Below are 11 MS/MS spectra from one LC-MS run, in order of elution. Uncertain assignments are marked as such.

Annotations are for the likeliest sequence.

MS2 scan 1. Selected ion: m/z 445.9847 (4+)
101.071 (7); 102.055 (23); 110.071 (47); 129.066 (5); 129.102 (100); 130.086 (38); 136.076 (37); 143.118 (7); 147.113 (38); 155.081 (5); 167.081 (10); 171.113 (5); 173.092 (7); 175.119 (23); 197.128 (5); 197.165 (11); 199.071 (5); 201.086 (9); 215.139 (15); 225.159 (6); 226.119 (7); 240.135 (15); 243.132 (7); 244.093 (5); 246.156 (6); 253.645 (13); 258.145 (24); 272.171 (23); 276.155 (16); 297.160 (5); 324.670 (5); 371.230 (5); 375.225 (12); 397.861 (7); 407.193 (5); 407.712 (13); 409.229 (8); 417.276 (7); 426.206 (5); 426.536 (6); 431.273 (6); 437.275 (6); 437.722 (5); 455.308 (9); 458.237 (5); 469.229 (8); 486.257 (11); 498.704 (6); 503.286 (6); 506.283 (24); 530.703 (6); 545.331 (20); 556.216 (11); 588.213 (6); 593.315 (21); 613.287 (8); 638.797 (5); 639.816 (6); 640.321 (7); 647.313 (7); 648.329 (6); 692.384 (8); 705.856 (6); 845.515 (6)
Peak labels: 147.113 y1 +K, 276.155 y2 +E, 375.225 y3 +V, 545.331 y5 +GL, 705.856 y12++, 371.230 b3 +KLE, 486.257 b4 +D, 647.313 b11++, 129.102 y1-H2O, 130.086 y1-NH3, 258.145 y2-H2O, 225.159 b2-NH3, 469.229 b4-NH3, 638.797 b11-NH3++, 101.071 imm Q, 102.055 imm E, 110.071 imm H
First choice: KLEDQNKENHGLVEK
Certainty: 0.99
Alternative assignments: none close
Mods: none
Matched intensity: 46%
Cleavages seen: 7 of 14
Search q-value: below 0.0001
Taxon: Homo sapiens

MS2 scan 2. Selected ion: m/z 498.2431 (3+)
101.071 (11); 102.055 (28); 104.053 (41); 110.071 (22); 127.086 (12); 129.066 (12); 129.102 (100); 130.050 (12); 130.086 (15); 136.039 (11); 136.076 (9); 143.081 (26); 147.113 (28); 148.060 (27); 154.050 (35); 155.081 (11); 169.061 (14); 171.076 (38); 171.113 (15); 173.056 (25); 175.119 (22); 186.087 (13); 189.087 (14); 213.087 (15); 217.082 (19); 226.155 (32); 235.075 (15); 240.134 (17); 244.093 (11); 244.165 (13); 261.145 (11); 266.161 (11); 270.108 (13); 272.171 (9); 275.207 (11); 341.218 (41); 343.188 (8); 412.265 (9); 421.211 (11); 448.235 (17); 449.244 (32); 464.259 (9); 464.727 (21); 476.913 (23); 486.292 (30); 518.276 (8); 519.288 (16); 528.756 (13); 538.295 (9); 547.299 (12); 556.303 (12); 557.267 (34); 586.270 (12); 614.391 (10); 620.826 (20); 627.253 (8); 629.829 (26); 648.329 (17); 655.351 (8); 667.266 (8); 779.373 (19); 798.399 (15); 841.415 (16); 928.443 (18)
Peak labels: 148.060 y1 +E, 261.145 y2 +L, 486.292 y4 +PK, 614.391 y5 +K, 629.829 y10++, 235.075 b2 +SM[Oxidation], 130.050 y1-H2O, 556.303 y9-H2O++, 620.826 y10-H2O++, 171.076 b2-CH4SO, 476.913 parent-CH4SO+++, 102.055 imm E, 104.053 imm M
First choice: SM[Oxidation]EEEKEKPKLE
Certainty: 0.90
Alternative assignments: none close
Mods: oxidation on M2
Matched intensity: 24%
Cleavages seen: 5 of 11
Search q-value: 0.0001
Taxon: Homo sapiens

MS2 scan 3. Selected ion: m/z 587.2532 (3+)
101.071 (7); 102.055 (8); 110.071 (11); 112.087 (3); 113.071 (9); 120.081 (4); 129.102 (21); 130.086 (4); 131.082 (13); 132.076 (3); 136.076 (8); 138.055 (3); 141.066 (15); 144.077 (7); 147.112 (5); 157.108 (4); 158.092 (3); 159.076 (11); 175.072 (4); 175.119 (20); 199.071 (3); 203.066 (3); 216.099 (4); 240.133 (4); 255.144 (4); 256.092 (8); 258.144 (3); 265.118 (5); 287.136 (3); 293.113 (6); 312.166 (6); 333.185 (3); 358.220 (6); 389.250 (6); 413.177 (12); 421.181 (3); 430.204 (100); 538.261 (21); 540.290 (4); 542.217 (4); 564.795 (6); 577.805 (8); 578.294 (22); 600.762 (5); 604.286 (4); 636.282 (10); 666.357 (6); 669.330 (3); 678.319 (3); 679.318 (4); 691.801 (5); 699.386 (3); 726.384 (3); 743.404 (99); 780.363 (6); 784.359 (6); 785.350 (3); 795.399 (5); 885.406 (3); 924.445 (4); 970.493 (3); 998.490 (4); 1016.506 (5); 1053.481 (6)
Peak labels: 255.144 y2 +HV, 312.166 y3 +G, 538.261 y5 +PE, 666.357 y6 +K, 795.399 y7 +E, 924.445 y8 +E, 1053.481 y9 +E, 600.762 y10++ +M[Oxidation], 636.282 y11++ +A, 159.076 b2 +GT, 604.286 y11-CH4SO++, 691.801 y12-NH3++, 141.066 b2-H2O, 256.092 b3-H2O, 542.217 b6-H2O, 131.082 a2, 287.136 internal-SQA, 421.181 internal-PEGH, 101.071 imm Q, 102.055 imm E, 110.071 imm H
First choice: GTDSQAM[Oxidation]EEEKPEGHV
Certainty: 0.99
Alternative assignments: none close
Mods: oxidation on M7
Matched intensity: 26%
Cleavages seen: 10 of 15
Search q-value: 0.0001
Taxon: Homo sapiens

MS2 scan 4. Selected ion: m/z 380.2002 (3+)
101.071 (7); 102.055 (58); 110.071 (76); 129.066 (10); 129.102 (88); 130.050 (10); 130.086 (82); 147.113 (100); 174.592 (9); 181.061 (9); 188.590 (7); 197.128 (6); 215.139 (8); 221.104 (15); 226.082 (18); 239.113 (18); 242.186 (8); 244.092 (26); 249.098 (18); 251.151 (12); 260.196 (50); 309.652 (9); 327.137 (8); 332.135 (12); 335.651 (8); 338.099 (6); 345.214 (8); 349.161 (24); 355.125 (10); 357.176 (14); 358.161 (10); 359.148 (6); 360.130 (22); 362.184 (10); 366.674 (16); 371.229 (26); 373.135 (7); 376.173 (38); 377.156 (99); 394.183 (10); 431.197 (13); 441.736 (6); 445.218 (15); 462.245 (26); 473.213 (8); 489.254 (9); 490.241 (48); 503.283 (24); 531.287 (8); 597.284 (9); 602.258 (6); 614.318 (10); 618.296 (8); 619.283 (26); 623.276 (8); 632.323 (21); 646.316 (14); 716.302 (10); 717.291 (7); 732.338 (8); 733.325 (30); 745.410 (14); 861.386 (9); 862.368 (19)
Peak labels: 147.113 y1 +K, 260.196 y2 +L, 503.283 y4 +NE, 632.323 y5 +E, 745.410 y6 +L, 441.736 y7++ +H, 394.183 b3 +QQH, 129.102 y1-H2O, 130.086 y1-NH3, 242.186 y2-H2O, 371.229 y3-H2O, 614.318 y5-H2O, 239.113 b2-H2O, 376.173 b3-H2O, 377.156 b3-NH3, 188.590 b3-H2O++, 489.254 b4-H2O, 490.241 b4-NH3, 618.296 b5-H2O, 619.283 b5-NH3, 309.652 b5-H2O++, 732.338 b6-H2O, 733.325 b6-NH3, 366.674 b6-H2O++, 861.386 b7-H2O, 862.368 b7-NH3, 431.197 b7-H2O++, 101.071 a1, 226.082 internal-EN-H2O, 244.092 internal-EN, 251.151 internal-HL, 355.125 internal-ENE-H2O, 357.176 internal-LEN, 373.135 internal-ENE, 102.055 imm E, 110.071 imm H
First choice: QQHLENELK
Certainty: 0.99
Alternative assignments: none close
Mods: none
Matched intensity: 77%
Cleavages seen: 6 of 8
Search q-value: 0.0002
Taxon: Homo sapiens

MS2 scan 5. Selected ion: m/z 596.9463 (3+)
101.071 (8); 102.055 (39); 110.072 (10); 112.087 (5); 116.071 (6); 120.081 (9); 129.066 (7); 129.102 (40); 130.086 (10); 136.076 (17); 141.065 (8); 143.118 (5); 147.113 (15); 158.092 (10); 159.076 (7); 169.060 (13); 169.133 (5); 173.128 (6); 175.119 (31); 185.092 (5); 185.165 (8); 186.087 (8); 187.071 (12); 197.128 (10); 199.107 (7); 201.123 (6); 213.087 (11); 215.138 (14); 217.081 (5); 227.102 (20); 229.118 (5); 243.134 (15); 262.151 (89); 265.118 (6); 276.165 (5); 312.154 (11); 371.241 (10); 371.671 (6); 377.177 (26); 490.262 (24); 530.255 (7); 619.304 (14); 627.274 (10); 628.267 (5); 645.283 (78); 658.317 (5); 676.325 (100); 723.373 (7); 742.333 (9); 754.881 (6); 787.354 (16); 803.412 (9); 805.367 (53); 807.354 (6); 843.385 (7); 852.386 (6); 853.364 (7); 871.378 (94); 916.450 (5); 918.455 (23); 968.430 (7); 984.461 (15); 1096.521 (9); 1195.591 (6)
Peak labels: 175.119 y1 +R, 262.151 y2 +S, 377.177 y3 +D, 490.262 y4 +L, 619.304 y5 +E, 676.325 y6 +G, 805.367 y7 +E, 918.455 y8 +L, 530.255 b6, 645.283 b7 +D, 742.333 b8 +P, 371.671 b8++, 871.378 b9 +E, 984.461 b10 +L, 158.092 y1-NH3, 658.317 y6-H2O, 787.354 y7-H2O, 627.274 b7-H2O, 853.364 b9-H2O, 843.385 a9, 141.065 internal-GT-H2O, 159.076 internal-GT, 169.060 internal-GE-H2O, 185.092 internal-DP-CO, 187.071 internal-GE, 199.107 internal-PE-CO, 201.123 internal-LD-CO, 213.087 internal-DP, 215.138 internal-EL-CO, 217.081 internal-TD, 227.102 internal-PE, 229.118 internal-LD, 243.134 internal-EL, 102.055 imm E, 112.087 imm R-NH3
First choice: KGEGGTDPELEGELDSR
Certainty: 0.99
Alternative assignments: none close
Mods: none
Matched intensity: 75%
Cleavages seen: 11 of 16
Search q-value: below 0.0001
Taxon: Homo sapiens

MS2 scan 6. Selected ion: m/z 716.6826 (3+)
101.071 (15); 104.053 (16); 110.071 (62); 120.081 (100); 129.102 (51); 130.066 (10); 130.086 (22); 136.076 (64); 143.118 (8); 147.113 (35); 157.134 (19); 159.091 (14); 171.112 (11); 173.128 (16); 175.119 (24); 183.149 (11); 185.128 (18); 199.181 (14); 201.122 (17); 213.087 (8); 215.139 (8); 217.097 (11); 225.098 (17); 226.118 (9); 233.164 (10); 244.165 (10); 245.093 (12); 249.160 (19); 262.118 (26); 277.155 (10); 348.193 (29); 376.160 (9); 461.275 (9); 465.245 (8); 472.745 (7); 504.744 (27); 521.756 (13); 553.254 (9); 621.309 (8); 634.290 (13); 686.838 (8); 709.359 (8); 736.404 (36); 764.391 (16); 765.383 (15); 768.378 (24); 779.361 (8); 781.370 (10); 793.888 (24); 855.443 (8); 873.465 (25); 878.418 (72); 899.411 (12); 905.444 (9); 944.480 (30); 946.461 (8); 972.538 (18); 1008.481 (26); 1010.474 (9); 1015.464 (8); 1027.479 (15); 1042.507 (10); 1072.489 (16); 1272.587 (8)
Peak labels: 147.113 y1 +K, 465.245 y4 +GNF, 764.391 y7 +GLE, 1008.481 y9 +PM[Oxidation], 504.744 y9++, 621.309 b6, 768.378 b7 +F, 899.411 b8 +M, 1027.479 b9 +Q, 129.102 y1-H2O, 130.086 y1-NH3, 277.155 y2-NH3, 944.480 y9-CH4SO, 472.745 y9-CH4SO++, 101.071 imm Q, 104.053 imm M, 110.071 imm H, 120.081 imm F
First choice: LNHNAAFMQIPM[Oxidation]GLEGNFK
Certainty: 0.90
Alternative assignments: none close
Mods: oxidation on M12
Matched intensity: 39%
Cleavages seen: 8 of 18
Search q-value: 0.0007
Taxon: Homo sapiens

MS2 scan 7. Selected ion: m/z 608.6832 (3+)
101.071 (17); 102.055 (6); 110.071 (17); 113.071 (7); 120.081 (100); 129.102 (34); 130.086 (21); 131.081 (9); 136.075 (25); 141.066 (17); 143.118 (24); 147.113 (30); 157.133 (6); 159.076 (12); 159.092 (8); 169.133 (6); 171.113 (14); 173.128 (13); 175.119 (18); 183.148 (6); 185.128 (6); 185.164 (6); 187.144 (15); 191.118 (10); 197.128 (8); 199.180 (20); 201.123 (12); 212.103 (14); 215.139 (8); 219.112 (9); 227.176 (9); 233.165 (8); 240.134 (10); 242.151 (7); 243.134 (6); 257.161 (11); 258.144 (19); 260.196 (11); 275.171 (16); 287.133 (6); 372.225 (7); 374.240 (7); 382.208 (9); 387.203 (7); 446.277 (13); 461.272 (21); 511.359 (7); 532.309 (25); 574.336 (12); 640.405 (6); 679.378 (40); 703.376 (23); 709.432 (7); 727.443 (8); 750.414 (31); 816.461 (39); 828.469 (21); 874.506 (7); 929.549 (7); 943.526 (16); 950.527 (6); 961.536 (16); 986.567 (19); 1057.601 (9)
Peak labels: 147.113 y1 +K, 275.171 y2 +Q, 374.240 y3 +V, 461.272 y4 +S, 532.309 y5 +A, 679.378 y6 +F, 750.414 y7 +A, 950.527 y9 +SL, 511.359 b5, 640.405 b6 +E, 874.506 b8 +SF, 961.536 b9 +S, 129.102 y1-H2O, 130.086 y1-NH3, 257.161 y2-H2O, 258.144 y2-NH3, 943.526 b9-H2O, 1057.601 b10-NH3, 131.081 internal-AS-CO, 141.066 internal-AS-H2O, 143.118 internal-GL-CO, 157.133 internal-LA-CO, 159.076 internal-AS, 171.113 internal-GL, 173.128 internal-SL-CO, 185.128 internal-LA, 191.118 internal-AF-CO, 201.123 internal-SL, 215.139 internal-LE-CO, 219.112 internal-AF, 243.134 internal-LE, 101.071 imm Q, 102.055 imm E, 120.081 imm F
First choice: KLVGLESFSLAFASVQK
Certainty: 0.99
Alternative assignments: none close
Mods: none
Matched intensity: 61%
Cleavages seen: 11 of 16
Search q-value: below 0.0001
Taxon: Homo sapiens

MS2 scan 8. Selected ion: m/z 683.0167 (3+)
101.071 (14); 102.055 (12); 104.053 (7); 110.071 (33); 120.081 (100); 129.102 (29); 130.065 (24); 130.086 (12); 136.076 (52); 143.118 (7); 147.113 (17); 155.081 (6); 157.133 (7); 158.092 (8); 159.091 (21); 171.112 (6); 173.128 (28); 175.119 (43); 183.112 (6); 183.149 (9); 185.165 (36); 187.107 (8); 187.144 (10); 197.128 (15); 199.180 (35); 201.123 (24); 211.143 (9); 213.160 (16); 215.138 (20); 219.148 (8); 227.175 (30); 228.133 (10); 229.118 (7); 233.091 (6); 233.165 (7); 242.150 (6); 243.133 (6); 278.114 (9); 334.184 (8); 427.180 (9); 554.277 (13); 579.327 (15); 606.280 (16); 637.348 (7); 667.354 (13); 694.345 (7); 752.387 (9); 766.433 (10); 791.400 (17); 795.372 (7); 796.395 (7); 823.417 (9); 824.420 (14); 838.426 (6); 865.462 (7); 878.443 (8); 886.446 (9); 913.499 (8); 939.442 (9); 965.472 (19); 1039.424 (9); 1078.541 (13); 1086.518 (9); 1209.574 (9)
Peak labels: 175.119 y1 +R, 579.327 y4 +YQI, 694.345 y5 +D, 791.400 y6 +P, 878.443 y7 +S, 965.472 y8 +S, 1078.541 y9 +L, 1209.574 y10 +M, 213.160 b2 +VL, 158.092 y1-NH3, 795.372 y13-NH3++, 185.165 a2, 101.071 imm Q, 104.053 imm M, 110.071 imm H, 136.076 imm Y
First choice: VLDLLM[Oxidation]HMLSSPDYQIR
Certainty: 0.65
Alternative assignments: VLDLLMHM[Oxidation]LSSPDYQIR 0.30
Taxon: Homo sapiens

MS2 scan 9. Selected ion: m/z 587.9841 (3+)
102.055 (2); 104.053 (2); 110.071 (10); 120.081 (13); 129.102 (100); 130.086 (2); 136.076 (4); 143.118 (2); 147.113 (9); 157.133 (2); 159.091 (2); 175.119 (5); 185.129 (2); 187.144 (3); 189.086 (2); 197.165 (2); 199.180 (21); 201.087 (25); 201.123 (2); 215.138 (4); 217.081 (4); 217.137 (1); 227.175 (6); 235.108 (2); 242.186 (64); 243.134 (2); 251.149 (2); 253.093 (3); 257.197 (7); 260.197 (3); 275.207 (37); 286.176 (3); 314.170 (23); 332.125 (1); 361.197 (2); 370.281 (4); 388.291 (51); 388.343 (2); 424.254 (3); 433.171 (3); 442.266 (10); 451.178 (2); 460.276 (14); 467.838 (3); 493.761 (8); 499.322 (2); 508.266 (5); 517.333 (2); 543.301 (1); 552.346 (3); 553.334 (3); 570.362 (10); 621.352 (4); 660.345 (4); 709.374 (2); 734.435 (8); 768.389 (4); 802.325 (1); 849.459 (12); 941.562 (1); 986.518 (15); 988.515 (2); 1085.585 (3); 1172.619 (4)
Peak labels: 175.119 y1 +R, 361.197 y2 +W, 508.266 y3 +F, 621.352 y4 +I, 734.435 y5 +L, 849.459 y6 +D, 986.518 y7 +H, 493.761 y7++, 1085.585 y8 +V, 543.301 y8++, 1172.619 y9 +S, 660.345 y10++ +F, 768.389 y12++ +TD, 227.175 b2 +LL, 199.180 a2, 110.071 imm H, 120.081 imm F, 159.091 imm W
First choice: LLTDFSVHDLIFWR
Certainty: 0.99
Alternative assignments: none close
Mods: none
Matched intensity: 23%
Cleavages seen: 11 of 13
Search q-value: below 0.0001
Taxon: Homo sapiens

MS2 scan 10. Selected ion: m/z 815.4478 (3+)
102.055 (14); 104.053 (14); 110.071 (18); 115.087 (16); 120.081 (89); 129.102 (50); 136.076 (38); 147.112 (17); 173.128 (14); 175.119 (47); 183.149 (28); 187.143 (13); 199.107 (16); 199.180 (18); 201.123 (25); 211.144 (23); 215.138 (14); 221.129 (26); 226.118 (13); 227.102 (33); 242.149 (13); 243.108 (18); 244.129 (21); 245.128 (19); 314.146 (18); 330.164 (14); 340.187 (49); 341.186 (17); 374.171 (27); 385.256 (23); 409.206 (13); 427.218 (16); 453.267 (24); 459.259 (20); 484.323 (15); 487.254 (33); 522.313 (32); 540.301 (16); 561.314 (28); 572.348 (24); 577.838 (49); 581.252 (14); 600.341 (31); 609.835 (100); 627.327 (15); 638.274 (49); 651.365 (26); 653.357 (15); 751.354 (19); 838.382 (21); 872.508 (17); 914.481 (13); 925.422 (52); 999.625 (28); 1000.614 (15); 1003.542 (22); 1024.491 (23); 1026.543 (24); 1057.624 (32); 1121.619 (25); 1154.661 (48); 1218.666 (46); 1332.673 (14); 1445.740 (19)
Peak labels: 175.119 y1 +R, 385.256 y3 +PL, 522.313 y4 +H, 651.365 y5 +E, 1121.619 y9, 561.314 y9++, 1218.666 y10 +P, 609.835 y10++, 653.357 y11++ +S, 245.128 b2 +FP, 374.171 b3 +E, 487.254 b4 +L, 600.341 b5 +L, 1026.543 b9, 1154.661 y10-CH4SO, 577.838 y10-CH4SO++, 914.481 y16-NH3++, 459.259 a4, 572.348 a5, 330.164 internal-LSE, 340.187 internal-PEL, 427.218 internal-PLSE, 453.267 internal-PELL, 540.301 internal-PLSEL, 102.055 imm E, 104.053 imm M, 110.071 imm H, 120.081 imm F
First choice: FPELLPLSELSPPM[Oxidation]LIEHPLR
Certainty: 0.99
Alternative assignments: none close
Mods: oxidation on M14
Matched intensity: 53%
Cleavages seen: 12 of 20
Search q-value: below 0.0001
Taxon: Homo sapiens

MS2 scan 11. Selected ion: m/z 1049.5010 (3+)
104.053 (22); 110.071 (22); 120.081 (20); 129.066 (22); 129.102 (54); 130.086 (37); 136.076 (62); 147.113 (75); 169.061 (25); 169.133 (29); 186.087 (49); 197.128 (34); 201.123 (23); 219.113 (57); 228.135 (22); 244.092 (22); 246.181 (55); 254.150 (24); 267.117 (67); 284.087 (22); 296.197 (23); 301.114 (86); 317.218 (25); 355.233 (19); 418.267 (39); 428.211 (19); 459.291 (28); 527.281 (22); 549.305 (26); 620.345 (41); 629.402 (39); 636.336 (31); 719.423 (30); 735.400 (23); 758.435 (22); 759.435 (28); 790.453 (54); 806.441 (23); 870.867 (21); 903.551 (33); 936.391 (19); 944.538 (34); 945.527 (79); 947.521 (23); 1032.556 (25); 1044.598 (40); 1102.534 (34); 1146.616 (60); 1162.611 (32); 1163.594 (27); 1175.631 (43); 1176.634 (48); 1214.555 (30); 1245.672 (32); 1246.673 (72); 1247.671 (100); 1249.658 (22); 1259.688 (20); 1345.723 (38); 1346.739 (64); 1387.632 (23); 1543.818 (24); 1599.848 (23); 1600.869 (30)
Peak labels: 147.113 y1 +K, 246.181 y2 +V, 317.218 y3 +A, 418.267 y4 +T, 549.305 y5 +M, 620.345 y6 +A, 719.423 y7 +V, 790.453 y8 +A, 1146.616 y11 +NEL, 1259.688 y12 +I, 186.087 b2 +GQ, 301.114 b3 +D, 870.867 b15++, 1214.555 b21++, 129.102 y1-H2O, 130.086 y1-NH3, 201.123 y4-NH3++, 169.061 b2-NH3, 284.087 b3-NH3, 355.233 internal-LAVA, 428.211 internal-NELA, 104.053 imm M, 110.071 imm H
First choice: GQDMETEAHQNKLEEM[Oxidation]INELAVAMTAVK
Certainty: 0.95
Alternative assignments: none close
Mods: oxidation on M16
Matched intensity: 37%
Cleavages seen: 13 of 27
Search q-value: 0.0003
Taxon: Homo sapiens

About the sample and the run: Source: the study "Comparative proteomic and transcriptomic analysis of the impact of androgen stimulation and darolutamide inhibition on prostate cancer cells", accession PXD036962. Material from Homo sapiens was analysed. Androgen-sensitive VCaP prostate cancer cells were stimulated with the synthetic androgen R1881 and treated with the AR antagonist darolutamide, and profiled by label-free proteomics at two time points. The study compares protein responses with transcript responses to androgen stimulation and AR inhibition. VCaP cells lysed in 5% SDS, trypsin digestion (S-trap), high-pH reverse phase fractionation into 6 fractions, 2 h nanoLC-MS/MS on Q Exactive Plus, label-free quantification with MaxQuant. Recorded for this sample: strain: VCaP; material: prostate cancer cell line. Peptides were generated by digestion with trypsin. The instrument was Q Exactive Plus, and the fragmentation method was HCD.